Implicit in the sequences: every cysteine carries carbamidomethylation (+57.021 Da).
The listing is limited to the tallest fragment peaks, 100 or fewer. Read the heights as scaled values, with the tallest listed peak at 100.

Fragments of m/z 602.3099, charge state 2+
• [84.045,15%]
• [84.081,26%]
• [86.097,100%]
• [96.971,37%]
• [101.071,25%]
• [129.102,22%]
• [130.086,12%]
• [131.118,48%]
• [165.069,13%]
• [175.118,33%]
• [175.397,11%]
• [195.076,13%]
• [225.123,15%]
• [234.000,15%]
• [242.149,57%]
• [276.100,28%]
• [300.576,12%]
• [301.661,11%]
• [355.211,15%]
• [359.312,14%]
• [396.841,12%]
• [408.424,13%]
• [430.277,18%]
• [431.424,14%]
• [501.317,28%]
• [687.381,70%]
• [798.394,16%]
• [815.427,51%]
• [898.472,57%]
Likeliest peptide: LQM[Oxidation]QGEAALAR
How sure: 50%
Next best: LQM[Oxidation]QGEAAIAR 50%
Leucine and isoleucine cannot be told apart here.
Explained peaks, taking the likeliest candidate:
imm E-H2O 84.045
imm L/I 86.097
imm Q 101.071
y1 175.118
b2-NH3 225.123
b2 242.149
QM[Oxidation] internal 276.100
y4 430.277
y5 501.317
y7 687.381
y8 815.427
y9-CH4SO 898.472

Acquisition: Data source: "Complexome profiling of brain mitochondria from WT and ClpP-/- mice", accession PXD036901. Sample species: Mus musculus. Sample conditions: run type: fraction series; material: brain mitochondria; genotype: Clpp knockout; extract: digitonin-solubilised mitochondrial complexes. Proteins were subjected to digestion with trypsin. The peptide ions were fragmented by HCD; the mass spectrometer was Q Exactive.